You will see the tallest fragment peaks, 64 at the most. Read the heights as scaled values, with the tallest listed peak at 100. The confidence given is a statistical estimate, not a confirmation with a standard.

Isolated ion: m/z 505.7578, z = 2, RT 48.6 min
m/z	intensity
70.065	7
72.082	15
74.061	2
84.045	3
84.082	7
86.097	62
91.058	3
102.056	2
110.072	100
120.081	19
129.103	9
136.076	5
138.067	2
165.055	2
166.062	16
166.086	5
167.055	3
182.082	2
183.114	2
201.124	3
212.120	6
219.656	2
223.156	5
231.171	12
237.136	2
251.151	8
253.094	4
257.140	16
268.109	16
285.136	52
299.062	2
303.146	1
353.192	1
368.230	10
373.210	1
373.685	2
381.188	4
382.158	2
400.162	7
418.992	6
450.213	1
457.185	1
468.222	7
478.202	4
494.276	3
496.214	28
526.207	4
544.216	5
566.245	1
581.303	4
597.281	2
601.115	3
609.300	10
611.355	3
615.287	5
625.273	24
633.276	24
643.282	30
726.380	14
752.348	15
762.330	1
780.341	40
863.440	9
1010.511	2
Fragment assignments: 231.171 (y2 +IV), 368.230 (y3 +H), 611.355 (y6 +GSV), 726.380 (y7 +D), 863.440 (y8 +H), 285.136 (b2 +FH), 400.162 (b3 +D), 457.185 (b4 +G), 544.216 (b5 +S), 643.282 (b6 +V), 780.341 (b7 +H), 526.207 (b5-H2O), 625.273 (b6-H2O), 762.330 (b7-H2O), 257.140 (a2), 615.287 (a6), 752.348 (a7), 1010.511 (precursor), 223.156 (int. HI-CO), 237.136 (int. VH), 251.151 (int. HI), 253.094 (int. HD), 381.188 (int. GSVH), 72.082 (V immonium), 86.097 (L/I immonium), 110.072 (H immonium), 120.081 (F immonium)
Proposed sequence: FHDGSVHIV [99%]
Mods: none; Formula: C46H67N13O13; Calculated monoisotopic mass: 1009.4981 Da; From protein: Mediator of RNA polymerase II transcription subunit 16 (MED16, Q9Y2X0); Observed mass: 1009.501 Da; Order not fixed by the main ion series: I8-V9

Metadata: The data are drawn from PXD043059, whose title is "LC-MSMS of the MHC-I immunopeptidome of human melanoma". Sample: Homo sapiens. Sample conditions: extract: MHC class I immunoprecipitated peptides. The workflow contained no protease digestion step. What were the spectra measured on? orbitrap.